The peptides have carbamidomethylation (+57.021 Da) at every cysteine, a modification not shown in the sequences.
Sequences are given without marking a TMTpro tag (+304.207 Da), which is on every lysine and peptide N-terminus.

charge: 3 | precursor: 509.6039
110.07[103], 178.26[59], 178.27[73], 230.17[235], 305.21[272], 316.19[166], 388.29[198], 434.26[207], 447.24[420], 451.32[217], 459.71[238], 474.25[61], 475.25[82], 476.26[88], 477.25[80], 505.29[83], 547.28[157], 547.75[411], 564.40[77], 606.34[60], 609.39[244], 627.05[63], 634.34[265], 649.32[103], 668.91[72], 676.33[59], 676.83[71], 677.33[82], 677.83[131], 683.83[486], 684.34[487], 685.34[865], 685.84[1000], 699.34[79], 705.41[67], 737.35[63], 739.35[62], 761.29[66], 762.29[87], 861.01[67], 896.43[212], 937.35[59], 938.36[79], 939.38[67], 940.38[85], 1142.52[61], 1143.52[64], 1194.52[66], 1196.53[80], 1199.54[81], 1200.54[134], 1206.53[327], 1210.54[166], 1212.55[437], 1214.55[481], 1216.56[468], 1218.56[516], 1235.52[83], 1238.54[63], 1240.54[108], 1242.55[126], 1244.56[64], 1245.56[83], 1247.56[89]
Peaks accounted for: 451.32 is y1; 609.39 is y3; 447.24 is y5²⁺; 547.28 is y7²⁺; 434.26 is b1; 505.29 is b2; 634.34 is b3; 606.34 is a3; 305.21 is whole tag
Best candidate: EAEFDASK, carrying a sodium ion in place of a proton (+21.982 Da) at an undetermined site
Reliability: low
Alternatives: none

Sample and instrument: The sample was taken from Mus musculus. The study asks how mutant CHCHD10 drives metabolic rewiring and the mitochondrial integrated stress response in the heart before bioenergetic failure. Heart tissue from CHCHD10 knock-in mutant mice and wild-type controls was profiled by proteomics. Digestion protease: trypsin. Acquisition: HCD on Orbitrap Fusion Lumos.